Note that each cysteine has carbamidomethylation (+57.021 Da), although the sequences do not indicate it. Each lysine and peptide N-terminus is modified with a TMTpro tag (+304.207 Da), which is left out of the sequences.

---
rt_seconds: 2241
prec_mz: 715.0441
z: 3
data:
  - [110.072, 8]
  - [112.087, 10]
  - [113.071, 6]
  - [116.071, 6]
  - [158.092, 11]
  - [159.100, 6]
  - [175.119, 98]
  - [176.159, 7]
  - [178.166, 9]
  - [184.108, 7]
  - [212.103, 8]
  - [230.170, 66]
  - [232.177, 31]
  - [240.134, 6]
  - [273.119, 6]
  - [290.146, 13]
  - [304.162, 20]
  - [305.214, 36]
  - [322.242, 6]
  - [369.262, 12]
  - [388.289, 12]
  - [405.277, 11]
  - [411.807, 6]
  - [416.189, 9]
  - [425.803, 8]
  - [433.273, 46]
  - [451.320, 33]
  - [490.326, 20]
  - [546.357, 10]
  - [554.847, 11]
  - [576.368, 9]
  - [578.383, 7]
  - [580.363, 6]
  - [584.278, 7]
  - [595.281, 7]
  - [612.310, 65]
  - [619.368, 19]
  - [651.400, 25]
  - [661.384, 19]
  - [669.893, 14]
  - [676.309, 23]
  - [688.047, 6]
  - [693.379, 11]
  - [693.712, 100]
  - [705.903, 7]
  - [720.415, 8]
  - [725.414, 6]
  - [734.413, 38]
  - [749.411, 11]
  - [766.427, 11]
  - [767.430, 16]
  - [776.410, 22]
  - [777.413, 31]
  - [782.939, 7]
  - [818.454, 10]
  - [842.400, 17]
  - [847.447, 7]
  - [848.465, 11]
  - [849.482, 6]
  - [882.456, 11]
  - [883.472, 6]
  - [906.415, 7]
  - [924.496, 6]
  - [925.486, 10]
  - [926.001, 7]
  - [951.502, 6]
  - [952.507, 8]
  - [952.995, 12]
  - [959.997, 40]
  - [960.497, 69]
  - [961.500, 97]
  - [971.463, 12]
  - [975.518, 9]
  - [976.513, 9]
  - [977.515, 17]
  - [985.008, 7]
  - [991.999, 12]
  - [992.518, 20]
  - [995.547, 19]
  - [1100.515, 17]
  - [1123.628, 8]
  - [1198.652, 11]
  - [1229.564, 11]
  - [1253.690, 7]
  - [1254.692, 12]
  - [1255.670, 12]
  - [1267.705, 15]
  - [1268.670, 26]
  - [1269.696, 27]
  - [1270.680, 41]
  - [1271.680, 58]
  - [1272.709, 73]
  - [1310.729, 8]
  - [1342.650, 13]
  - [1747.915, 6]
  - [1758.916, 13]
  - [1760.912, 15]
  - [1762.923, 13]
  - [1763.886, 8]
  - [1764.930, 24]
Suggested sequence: KLEEETEPAAM(+15.99)DR, 99%
Elemental formula: C78[13C]14H153N19[15N]4O32S
Theoretical neutral mass: 2142.1124 Da
Precursor mass error: -0.9 ppm
Intensity explained: 29%
Bonds covered: 11 of 12
Source protein: Multiprotein-bridging factor 1c (MBF1C, Q9LV58)
Position in protein: 70-82
Protein's organism: Arabidopsis thaliana
Order taken from the database: A10-M11
Annotation: 112.087 imm(R-NH3), 158.092 y1-NH3, 175.119 y1, 273.119 y2-NH3, 290.146 y2, 305.214 whole tag, 369.262 b1^2+, 425.803 b2^2+, 490.326 b3^2+, 554.847 b4^2+, 612.310 y6-CH4SO, 619.368 b5^2+, 661.384 b6-NH3^2+, 669.893 b6^2+, 676.309 y6, 693.712 precursor-CH4SO^3+, 725.414 b7-H2O^2+, 734.413 b7^2+, 782.939 b8^2+, 818.454 b9^2+, 842.400 y8-CH4SO, 985.008 b12^2+

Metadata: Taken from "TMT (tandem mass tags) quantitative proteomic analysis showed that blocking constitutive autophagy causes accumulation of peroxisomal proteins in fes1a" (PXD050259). Origin (species): Arabidopsis thaliana. The study asks how autophagy contributes to acquired thermotolerance in Arabidopsis lacking the HSP70 co-chaperone FES1a. atg7 and atg7 fes1a seedlings were heat-acclimated, exposed to lethal heat stress and allowed to recover for 24 h, with unstressed seedlings as controls, in three biological replicates. Proteomes were compared by TMT quantitative proteomics. Recorded for this sample: material: seedlings; medium: MS solid medium. Peptides were generated by digestion with trypsin. Recorded with HCD fragmentation (instrument: Q Exactive HF).